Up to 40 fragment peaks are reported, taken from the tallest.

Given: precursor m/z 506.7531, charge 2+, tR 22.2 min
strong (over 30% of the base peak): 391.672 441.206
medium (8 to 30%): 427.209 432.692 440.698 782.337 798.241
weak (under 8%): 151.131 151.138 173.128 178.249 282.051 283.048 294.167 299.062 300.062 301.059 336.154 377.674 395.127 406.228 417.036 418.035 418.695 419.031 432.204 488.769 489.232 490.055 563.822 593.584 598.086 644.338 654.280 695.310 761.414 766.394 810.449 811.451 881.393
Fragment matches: b2 +HR (294.167), b5 +DMN (654.280), b6 +Q (782.337), b6²⁺ (391.672), b7²⁺ +V (441.206), b7-H2O²⁺ (432.204), b7-NH3²⁺ (432.692)
Ranked matches:
1. HRDMNQVL (confidence 0.99)
Elemental formula: C41H69N15O13S | Precursor error: -0.3 ppm | Bonds covered: 4 of 7 | Species: Homo sapiens | Neutral mass: 1011.492 Da

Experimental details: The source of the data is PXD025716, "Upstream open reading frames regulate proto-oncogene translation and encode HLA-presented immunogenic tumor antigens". The sample is from Homo sapiens. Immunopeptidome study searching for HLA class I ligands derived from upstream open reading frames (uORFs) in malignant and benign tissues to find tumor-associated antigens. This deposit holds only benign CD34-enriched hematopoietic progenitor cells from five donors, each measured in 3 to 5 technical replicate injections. Which protease was used? None; the peptides were measured undigested. Acquired with CID fragmentation.